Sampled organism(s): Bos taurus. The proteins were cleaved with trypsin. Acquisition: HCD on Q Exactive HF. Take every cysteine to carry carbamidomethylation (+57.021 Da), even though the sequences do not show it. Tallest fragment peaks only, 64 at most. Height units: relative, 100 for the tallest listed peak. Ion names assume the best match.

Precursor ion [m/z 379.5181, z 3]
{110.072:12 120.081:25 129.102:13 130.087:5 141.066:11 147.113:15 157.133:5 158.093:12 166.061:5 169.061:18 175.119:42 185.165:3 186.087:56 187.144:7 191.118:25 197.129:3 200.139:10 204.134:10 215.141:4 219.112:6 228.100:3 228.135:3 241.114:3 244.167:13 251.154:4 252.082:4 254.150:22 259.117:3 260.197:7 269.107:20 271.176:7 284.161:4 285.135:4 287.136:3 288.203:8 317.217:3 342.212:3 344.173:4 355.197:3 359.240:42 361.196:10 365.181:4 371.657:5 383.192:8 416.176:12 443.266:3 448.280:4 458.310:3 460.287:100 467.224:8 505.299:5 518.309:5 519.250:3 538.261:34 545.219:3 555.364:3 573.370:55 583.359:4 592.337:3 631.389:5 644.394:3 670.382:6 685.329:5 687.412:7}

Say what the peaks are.
147.113 y1, 260.197 y2, 448.280 y4, 505.299 y5, 592.337 y6, 269.107 b2, 416.176 b3, 545.219 b4, 129.102 y1-H2O, 130.087 y1-NH3, 241.114 a2, 110.072 H immonium, 120.081 F immonium

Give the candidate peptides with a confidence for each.
MHFESGSTLK
Assignment confidence: confident